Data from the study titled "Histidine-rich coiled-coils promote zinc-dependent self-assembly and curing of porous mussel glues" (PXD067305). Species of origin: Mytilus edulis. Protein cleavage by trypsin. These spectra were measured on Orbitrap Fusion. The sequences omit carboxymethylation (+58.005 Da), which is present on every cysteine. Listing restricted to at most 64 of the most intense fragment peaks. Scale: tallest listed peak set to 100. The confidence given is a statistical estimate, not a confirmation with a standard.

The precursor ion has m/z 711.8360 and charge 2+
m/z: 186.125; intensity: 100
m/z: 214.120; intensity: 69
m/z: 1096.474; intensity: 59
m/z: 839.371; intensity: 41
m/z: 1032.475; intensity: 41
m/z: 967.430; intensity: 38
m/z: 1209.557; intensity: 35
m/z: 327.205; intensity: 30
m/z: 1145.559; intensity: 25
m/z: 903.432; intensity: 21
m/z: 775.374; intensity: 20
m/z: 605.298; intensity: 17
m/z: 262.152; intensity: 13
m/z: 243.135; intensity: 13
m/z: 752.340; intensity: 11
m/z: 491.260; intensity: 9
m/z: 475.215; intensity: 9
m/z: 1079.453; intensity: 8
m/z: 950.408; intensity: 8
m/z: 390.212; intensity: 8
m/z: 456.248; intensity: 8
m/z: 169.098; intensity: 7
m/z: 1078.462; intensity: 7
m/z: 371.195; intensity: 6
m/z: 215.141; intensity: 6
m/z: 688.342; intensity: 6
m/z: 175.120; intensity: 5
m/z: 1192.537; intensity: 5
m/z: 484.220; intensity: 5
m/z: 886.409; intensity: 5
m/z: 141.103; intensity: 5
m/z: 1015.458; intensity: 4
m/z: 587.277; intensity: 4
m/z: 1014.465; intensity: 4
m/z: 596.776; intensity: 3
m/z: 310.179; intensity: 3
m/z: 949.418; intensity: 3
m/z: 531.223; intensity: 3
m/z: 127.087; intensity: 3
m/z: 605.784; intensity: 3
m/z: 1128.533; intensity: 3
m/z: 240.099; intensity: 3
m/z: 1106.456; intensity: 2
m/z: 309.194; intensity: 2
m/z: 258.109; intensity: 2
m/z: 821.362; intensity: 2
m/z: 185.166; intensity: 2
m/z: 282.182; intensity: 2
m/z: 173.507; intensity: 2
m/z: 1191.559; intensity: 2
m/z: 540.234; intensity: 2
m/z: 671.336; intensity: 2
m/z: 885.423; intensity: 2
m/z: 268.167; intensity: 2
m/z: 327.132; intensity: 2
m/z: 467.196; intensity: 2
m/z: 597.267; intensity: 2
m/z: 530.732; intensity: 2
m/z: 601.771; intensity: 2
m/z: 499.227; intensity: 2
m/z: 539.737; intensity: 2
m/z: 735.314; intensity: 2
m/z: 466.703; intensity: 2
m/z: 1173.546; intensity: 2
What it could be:
#1 NVIEQSM[+15.9949]NTQSR 0.99
Formula: C55H95N19O23S
Calculated mass: 1421.6569 Da
Precursor error: +0.4 ppm
Bond coverage: 10 of 11
Measured neutral mass: 1421.657 Da
Residues whose order the peaks leave open: N1-V2
Annotated peaks: 175.12: y1; 186.13: a2; 214.12: b2; 215.14: int IE-CO; 240.10: int EQ-H2O; 243.14: int IE; 258.11: int EQ; 262.15: y2; 309.19: b3-H2O; 310.18: b3-NH3; 327.21: b3; 371.20: int IEQ; 390.21: y3; 456.25: b4; 475.22: y8-H2O++; 484.22: y8++; 491.26: y4; 539.74: y9-H2O++; 540.23: y9-H2O++ isotope; 596.78: y10-NH3++; 605.30: y5; 671.34: b6; 688.34: y6-CH4SO; 735.31: y6-NH3; 752.34: y6; 775.37: y7-CH4SO; 821.36: y7-H2O; 839.37: y7; 903.43: y8-CH4SO; 949.42: y8-H2O; 950.41: y8-NH3; 967.43: y8; 1015.46: b9-H2O; 1032.48: y9-CH4SO; 1078.46: y9-H2O; 1079.45: y9-NH3; 1096.47: y9; 1145.56: y10-CH4SO; 1191.56: y10-H2O; 1192.54: y10-NH3; 1209.56: y10